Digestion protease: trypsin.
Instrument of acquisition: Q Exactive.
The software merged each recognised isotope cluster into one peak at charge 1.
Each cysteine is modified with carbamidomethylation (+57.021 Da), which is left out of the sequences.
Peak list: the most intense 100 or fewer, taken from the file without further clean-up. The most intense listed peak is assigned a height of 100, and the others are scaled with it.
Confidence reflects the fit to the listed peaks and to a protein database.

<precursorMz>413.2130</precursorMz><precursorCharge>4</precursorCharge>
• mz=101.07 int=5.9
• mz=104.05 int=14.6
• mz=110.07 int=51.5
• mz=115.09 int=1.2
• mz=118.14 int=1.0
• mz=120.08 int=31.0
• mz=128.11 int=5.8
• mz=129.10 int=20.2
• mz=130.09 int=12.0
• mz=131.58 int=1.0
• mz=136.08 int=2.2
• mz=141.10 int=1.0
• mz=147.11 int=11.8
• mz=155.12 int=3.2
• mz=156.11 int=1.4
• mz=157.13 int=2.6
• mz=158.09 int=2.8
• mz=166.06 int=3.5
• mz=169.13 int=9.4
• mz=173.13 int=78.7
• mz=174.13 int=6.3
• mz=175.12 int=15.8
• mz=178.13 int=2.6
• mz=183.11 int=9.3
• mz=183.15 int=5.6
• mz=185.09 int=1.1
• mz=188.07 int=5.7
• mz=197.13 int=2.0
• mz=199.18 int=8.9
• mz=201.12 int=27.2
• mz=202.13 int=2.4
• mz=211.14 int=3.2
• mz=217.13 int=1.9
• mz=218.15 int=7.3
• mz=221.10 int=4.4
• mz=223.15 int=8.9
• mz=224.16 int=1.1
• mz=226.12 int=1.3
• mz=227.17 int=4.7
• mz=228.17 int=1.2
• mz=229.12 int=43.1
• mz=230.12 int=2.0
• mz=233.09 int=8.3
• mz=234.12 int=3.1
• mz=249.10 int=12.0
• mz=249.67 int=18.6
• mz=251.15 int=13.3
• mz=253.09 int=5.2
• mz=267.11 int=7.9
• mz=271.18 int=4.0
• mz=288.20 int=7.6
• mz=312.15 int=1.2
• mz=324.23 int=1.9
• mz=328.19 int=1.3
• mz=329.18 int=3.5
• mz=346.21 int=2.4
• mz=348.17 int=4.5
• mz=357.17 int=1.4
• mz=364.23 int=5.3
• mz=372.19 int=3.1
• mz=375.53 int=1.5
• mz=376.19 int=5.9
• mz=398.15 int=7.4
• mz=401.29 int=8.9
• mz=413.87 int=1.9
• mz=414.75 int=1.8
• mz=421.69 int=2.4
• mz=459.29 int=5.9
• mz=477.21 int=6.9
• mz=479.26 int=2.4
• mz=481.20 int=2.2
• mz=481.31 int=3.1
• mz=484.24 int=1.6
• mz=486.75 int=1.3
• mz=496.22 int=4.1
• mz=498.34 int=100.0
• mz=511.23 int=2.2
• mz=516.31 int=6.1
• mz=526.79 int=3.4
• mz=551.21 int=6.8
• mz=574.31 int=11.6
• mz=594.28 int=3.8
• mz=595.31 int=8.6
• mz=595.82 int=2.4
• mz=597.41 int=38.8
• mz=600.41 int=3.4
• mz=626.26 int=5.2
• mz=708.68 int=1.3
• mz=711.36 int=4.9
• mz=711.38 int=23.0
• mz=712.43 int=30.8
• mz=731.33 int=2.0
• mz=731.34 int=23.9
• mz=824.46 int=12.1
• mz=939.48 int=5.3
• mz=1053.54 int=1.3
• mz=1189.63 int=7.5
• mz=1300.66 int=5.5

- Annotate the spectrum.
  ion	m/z
a2	173.13
immonium H	110.07
b2	201.12
y6	711.38
y1-H2O	129.10
immonium M	104.05
y7	824.46
y1-NH3	130.09
y1	147.11
y5	574.31
b2-H2O	183.11
y10++	595.31
y10	1189.63
internal MEH	398.15
y2	218.15
a2 isotope	174.13
y4	459.29
immonium Q	101.07
y11-H2O	1300.66
y8	939.48
y3-NH3	329.18
y9++	526.79
internal HIDI	479.26
y3	346.21
b2 isotope	202.13
y10++ isotope	595.82
internal DIHD	481.20
internal LMEH	511.23
internal DLQ	357.17

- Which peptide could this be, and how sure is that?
  SLMEHIDIHDLQAK (confidence 99%)